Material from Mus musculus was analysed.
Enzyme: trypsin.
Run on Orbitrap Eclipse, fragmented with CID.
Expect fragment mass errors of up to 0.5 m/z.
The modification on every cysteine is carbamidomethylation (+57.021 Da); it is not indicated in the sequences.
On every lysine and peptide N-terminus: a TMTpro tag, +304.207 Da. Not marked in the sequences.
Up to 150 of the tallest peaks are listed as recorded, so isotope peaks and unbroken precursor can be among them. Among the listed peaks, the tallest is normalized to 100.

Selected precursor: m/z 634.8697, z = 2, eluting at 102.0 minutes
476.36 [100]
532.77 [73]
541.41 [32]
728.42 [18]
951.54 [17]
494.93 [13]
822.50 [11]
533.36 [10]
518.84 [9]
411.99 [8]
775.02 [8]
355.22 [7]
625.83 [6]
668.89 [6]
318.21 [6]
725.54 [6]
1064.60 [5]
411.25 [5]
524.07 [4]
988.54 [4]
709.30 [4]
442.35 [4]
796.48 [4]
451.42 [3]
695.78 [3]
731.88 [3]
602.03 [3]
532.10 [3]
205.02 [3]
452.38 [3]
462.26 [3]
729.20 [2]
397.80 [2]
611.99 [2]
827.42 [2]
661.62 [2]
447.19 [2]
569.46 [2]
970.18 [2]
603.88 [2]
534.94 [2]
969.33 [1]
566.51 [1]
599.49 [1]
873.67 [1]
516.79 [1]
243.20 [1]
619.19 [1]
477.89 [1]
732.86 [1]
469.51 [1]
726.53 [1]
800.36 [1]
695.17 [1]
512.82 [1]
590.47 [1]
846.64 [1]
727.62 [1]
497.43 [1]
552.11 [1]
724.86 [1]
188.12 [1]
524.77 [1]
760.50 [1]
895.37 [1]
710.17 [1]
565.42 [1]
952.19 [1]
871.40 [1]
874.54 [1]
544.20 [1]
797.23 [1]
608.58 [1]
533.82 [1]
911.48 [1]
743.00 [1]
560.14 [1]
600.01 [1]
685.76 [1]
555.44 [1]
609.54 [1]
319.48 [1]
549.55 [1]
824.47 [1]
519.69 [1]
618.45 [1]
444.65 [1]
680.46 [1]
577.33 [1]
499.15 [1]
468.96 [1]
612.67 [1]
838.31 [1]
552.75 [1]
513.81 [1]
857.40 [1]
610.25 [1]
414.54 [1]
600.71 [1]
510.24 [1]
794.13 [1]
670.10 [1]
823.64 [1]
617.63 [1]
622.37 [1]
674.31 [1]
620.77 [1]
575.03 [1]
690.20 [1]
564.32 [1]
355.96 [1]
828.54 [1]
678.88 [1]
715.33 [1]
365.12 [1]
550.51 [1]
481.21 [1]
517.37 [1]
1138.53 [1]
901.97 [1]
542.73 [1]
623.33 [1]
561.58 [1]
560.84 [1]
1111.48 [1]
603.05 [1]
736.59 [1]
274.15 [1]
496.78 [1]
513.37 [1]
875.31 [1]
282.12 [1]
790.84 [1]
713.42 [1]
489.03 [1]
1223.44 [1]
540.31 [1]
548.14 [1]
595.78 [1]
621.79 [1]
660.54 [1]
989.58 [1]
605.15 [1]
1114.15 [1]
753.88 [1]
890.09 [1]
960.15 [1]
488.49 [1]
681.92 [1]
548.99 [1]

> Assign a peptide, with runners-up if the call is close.
1. HVPALELW - high, 99%

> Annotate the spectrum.
  205.02 y1
  318.21 y2
  728.42 y6
  442.35 b1
  541.41 b2
  709.30 b4
  355.22 b4^2
  822.50 b5
  411.99 b5^2
  951.54 b6
  476.36 b6^2
  1064.60 b7
  532.77 b7^2
  625.83 precursor-H2O^2
  710.17 b4+i
  823.64 b5+i

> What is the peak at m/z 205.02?
At m/z 205.02 the ion is y1, which denotes the last residue (W), charge 1+.

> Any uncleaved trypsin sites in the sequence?
Count: 0.